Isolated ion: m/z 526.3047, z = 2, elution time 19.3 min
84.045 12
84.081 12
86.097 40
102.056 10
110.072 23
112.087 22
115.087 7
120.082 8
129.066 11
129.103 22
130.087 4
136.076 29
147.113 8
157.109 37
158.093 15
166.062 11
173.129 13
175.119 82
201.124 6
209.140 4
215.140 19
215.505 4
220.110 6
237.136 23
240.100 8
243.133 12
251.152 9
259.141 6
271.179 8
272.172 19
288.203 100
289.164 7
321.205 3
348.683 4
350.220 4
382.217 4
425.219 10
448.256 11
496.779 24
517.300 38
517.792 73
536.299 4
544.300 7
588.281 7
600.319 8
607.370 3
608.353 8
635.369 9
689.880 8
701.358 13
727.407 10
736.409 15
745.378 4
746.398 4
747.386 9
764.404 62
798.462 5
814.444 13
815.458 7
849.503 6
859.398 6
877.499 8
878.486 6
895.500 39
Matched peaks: 175.119 [y1], 288.203 [y2], 727.407 [y7], 798.462 [y8], 895.500 [y9], 448.256 [y9++], 382.217 [b4], 536.299 [b6], 635.369 [b7], 764.404 [b8], 877.499 [b9], 157.109 [y1-H2O], 158.093 [y1-NH3], 271.179 [y2-NH3], 878.486 [y9-NH3], 237.136 [b2-NH3], 746.398 [b8-H2O], 747.386 [b8-NH3], 607.370 [a7], 736.409 [a8], 517.300 [prec-H2O++], 517.792 [prec-NH3++], 129.066 [int. AG], 215.140 [int. EL-CO], 243.133 [int. EL], 84.045 [imm(E-H2O)], 86.097 [imm(L/I)], 102.056 [imm(E)], 112.087 [imm(R-NH3)]
Candidate sequences:
* RPAGPGVELR: almost certain, 99%
Molecular formula: C45H78N16O13; Precursor mass error: +1.3 ppm; Explained intensity: 67%; Protein match: ABC transporter ATP-binding protein (FRAAL1558, Q0RQG1); Species: Frankia alni; Precursor neutral mass: 1050.595 Da

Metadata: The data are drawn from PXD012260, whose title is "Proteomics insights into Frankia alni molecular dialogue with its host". This sample is of Frankia alni ACN14a origin. The sample: strain: ACN14a. Digestion protease: trypsin. The spectra were recorded on Q Exactive.